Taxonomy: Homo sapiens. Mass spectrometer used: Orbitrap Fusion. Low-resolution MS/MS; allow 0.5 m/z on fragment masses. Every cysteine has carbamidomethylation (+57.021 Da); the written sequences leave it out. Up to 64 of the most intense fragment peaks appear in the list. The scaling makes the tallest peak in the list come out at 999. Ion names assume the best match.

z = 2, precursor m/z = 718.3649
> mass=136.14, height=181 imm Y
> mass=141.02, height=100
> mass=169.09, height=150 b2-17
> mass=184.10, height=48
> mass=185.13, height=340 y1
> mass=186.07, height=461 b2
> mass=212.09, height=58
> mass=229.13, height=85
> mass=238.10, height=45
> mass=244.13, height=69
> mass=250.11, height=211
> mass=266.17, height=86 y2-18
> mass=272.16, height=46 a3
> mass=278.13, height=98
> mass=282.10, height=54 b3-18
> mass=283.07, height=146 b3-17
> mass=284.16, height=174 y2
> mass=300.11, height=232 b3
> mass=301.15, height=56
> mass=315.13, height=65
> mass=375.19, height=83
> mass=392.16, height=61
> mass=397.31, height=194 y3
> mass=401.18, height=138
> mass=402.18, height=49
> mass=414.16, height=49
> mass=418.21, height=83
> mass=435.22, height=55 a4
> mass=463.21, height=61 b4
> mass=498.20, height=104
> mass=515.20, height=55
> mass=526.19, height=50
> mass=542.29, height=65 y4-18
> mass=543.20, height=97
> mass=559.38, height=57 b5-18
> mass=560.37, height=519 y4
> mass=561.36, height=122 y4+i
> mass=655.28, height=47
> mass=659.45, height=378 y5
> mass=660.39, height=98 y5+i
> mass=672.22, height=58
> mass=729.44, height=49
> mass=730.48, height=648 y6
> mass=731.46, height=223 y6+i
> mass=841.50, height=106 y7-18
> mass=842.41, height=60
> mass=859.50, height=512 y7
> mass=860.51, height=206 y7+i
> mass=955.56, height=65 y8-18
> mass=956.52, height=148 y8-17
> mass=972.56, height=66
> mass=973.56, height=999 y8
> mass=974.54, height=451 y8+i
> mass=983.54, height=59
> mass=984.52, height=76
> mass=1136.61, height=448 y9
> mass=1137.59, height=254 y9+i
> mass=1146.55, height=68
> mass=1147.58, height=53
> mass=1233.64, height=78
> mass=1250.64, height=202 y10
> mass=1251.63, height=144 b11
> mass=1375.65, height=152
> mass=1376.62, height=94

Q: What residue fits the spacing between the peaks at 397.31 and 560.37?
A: The two peaks differ by 163.06; this matches tyrosine (Y), residue mass 163.06.

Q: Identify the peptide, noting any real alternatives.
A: {"ANNYNEAVYLVR[Label:13C(6)15N(4)]": "confident"}

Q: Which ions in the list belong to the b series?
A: b2, b3, b4 and b11.